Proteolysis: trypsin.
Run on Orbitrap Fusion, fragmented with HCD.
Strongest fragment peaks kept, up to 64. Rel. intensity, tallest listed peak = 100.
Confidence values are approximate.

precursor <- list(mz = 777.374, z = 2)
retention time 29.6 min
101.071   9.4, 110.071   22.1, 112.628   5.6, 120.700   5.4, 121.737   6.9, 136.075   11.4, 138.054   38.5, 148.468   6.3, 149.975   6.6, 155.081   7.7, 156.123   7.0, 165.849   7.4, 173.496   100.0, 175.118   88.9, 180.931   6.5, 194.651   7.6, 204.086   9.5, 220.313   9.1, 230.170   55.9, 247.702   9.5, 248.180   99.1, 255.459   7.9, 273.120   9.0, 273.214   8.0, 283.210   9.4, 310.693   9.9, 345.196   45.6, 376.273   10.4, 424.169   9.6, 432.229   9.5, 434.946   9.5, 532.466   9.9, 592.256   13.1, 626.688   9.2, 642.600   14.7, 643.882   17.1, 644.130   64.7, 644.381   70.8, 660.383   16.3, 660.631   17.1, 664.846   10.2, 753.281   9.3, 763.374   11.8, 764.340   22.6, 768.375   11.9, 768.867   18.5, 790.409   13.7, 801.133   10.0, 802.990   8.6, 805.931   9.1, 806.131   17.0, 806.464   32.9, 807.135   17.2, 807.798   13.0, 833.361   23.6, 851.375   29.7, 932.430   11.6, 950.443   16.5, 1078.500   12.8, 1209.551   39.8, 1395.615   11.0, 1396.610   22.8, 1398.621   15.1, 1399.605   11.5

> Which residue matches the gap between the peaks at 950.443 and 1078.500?
Here the gap is 128.057, a match for glutamine (Q) with its residue mass of 128.059.

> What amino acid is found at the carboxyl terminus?
That is arginine (R).

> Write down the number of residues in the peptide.
The peptide has 12 residues.

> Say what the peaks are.
y1 at 175.118 | y7 at 790.409 | y11 at 1209.551 | b1 at 345.196 | b2 at 432.229 | b3 at 592.256 | b5 at 764.340 | b6 at 851.375 | b7 at 950.443 | b8 at 1078.500 | y2-NH3 at 273.120 | b6-H2O at 833.361 | b7-H2O at 932.430 | precursor-H2O(2+) at 768.375 | precursor-NH3(2+) at 768.867 | imm(Q) at 101.071 | intact tag at 230.170

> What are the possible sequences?
(+229.16)-DSC(+57.02)TASVQVSDR
Certainty: 0.99

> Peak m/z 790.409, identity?
m/z 790.409 represents y7, namely the last 7 residues (SVQVSDR), charge 1+.